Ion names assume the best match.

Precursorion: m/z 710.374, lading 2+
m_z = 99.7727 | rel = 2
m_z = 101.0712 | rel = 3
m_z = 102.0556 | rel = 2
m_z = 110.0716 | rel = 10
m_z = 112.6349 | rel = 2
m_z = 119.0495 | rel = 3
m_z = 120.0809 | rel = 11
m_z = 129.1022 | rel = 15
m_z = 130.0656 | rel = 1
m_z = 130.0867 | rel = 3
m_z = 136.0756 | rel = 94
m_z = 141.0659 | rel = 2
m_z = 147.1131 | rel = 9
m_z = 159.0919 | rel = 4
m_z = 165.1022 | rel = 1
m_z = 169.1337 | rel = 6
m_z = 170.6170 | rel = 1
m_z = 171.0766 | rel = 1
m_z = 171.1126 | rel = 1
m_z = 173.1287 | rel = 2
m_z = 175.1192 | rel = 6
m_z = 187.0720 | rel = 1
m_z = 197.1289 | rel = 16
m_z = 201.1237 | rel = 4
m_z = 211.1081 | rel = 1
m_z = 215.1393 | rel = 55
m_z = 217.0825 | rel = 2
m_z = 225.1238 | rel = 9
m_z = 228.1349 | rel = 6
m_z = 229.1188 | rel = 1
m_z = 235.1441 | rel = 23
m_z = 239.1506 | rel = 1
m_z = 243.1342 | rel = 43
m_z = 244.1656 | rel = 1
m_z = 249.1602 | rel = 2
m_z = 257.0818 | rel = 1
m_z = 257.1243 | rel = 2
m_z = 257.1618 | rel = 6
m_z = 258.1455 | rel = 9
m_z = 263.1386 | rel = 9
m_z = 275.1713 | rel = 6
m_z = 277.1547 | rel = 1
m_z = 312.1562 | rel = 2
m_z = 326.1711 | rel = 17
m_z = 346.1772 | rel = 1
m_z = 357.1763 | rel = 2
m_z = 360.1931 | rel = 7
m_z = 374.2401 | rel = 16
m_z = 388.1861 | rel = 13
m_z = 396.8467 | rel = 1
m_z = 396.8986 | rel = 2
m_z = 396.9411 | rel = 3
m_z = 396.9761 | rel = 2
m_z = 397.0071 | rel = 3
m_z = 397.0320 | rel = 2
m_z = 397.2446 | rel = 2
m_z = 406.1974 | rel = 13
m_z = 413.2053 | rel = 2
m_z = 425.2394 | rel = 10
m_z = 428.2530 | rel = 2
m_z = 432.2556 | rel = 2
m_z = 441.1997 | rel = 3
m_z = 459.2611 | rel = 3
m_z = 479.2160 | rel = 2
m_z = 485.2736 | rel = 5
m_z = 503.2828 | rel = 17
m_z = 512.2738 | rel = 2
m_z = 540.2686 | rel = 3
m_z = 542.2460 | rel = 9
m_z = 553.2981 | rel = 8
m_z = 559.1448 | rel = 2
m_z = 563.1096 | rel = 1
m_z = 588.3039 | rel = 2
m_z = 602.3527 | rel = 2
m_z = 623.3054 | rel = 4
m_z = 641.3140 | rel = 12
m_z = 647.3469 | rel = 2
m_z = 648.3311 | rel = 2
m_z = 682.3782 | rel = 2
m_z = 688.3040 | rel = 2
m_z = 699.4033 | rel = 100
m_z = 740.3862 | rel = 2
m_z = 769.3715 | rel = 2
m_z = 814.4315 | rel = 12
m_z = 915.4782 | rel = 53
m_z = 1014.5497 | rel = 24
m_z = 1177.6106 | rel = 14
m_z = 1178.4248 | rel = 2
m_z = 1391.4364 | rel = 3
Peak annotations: {"147.1131": "y1", "275.1713": "y2", "374.2401": "y3", "503.2828": "y4", "602.3527": "y5", "699.4033": "y6", "814.4315": "y7", "915.4782": "y8", "1014.5497": "y9", "1177.6106": "y10", "243.1342": "b2", "406.1974": "b3", "129.1022": "y1-18", "130.0867": "y1-17", "257.1618": "y2-18", "258.1455": "y2-17", "485.2736": "y4-18", "682.3782": "y6-17", "225.1238": "b2-18", "388.1861": "b3-18", "588.3039": "b5-18", "102.0556": "a1", "215.1393": "a2", "169.1337": "int PV-28", "173.1287": "int VT-28", "197.1289": "int PV", "201.1237": "int VT", "211.1081": "int VE-18", "217.0825": "int TD", "228.1349": "int VQ", "229.1188": "int VE", "235.1441": "int YV-28", "249.1602": "int LY-28", "263.1386": "int YV", "277.1547": "int LY", "312.1562": "int DPV", "326.1711": "int PVE", "357.1763": "int EVQ", "413.2053": "int VTDP", "425.2394": "int PVEV", "441.1997": "int DPVE", "479.2160": "int YVTD", "553.2981": "int PVEVQ", "101.0712": "imm(Q)", "136.0756": "imm(Y)"}
Matches:
#1 ELYVTDPVEVQK [99%]
Formula: C64H102N14O22
Calculated monoisotopic mass: 1418.7293 Da
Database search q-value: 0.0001
Protein match: Putative adenylsulfate kinase (G4VMD4)
Position in protein: 217-228
Organism: Schistosoma mansoni
Measured neutral mass: 1418.733 Da

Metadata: Origin (species): Schistosoma mansoni. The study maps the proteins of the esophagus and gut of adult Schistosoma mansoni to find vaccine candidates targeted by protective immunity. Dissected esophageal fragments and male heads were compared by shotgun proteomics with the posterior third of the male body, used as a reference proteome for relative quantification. Enzyme used for proteolysis: trypsin.